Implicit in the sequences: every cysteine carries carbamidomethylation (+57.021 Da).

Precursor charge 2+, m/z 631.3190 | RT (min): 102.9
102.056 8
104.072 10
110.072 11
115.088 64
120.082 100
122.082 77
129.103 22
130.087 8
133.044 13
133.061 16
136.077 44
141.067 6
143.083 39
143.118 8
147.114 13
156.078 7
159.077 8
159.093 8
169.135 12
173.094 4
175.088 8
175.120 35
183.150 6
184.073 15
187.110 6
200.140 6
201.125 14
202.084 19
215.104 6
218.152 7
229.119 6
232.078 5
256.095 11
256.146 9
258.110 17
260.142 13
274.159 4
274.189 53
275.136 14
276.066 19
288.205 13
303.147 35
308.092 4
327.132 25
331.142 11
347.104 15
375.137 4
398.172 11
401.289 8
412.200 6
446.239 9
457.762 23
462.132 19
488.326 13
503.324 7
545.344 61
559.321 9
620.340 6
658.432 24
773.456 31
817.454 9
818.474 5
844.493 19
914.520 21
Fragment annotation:
y1 175.12
y2 288.21
y3 401.29
y4 488.33
y5 545.34
y6 658.43
y7 773.46
y8 844.49
b1 143.08
b2 258.11
a1 115.09
internal DCA 347.10
internal DCAD 462.13
immonium C(cam) 133.04
Peptide matches:
- [Carbamyl]-VDCADLGSLLR | 85%
- other | 15%
Formula: C51H88N16O19S
Monoisotopic mass: 1260.6132 Da
Matched intensity: 32%
Backbone bonds with an ion: 10 of 10
Observed mass: 1260.623 Da
Residues whose order the peaks leave open: none

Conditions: The study's record names Ixodes scapularis and Oryctolagus cuniculus. The study identifies proteins forming the inner core layer of Ixodes scapularis attachment cement, aiming to find targets whose disruption would prevent tick feeding. Cement was isolated by laser-capture microdissection from cryosections of rabbit skin biopsies at sites where adult female ticks had been attached for 6 h or 24 h, and proteins were identified by LC-MS/MS, with unfed tick mouthparts used for comparison. The sample: extract: urea protein extract, trypsin digest. The digestion used trypsin. Note that the instrument was Q Exactive HF.